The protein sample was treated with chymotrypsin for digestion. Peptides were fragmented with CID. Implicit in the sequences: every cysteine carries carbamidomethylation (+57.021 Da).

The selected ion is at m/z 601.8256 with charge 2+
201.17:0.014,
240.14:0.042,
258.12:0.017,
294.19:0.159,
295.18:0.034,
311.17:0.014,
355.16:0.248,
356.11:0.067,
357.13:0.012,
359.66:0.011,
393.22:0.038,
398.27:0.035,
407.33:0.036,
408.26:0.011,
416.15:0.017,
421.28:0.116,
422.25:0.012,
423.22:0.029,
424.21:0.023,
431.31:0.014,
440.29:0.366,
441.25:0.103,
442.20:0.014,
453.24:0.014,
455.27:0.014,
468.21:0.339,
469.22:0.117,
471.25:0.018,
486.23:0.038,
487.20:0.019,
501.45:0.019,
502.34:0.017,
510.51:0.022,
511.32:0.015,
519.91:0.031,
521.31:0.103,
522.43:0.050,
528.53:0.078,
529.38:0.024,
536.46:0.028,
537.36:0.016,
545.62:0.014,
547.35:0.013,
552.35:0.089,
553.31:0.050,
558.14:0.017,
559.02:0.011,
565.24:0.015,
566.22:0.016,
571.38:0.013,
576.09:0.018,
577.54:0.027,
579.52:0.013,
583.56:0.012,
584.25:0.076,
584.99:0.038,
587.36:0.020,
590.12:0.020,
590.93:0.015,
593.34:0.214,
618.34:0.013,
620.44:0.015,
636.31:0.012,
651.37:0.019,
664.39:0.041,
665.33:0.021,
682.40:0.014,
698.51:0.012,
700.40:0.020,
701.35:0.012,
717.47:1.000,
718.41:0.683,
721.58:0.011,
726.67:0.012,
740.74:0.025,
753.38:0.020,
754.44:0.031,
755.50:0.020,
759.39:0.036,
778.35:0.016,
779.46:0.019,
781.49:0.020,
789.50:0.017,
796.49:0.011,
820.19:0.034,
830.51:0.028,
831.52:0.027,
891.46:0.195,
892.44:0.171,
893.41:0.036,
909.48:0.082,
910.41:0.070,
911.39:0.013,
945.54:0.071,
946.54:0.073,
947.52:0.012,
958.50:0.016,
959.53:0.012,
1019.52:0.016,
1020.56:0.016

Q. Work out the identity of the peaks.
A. y(2)+ = 294.19; y(4)+ = 521.31; y(7)+ = 830.51; y(8)+ = 945.54; b(2)+ = 258.12; b(4)+ = 486.23; b(8)+ = 909.48; y(6)-NH3+ = 700.40; b(3)-NH3+ = 356.11; b(4)-H2O+ = 468.21; b(6)-NH3+ = 665.33; b(7)-H2O+ = 778.35; b(8)-H2O+ = 891.46; b(8)-NH3+ = 892.44; b(9)-H2O+ = 1019.52; b(9)-NH3+ = 1020.56; PVN internal = 311.17; PVNIK internal = 552.35; b(4)-H2O+ 13C = 469.22; y(7)+ 13C = 831.52; y(8)+ 13C = 946.54

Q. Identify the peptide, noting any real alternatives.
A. EQDLPVNIKF, probability 99%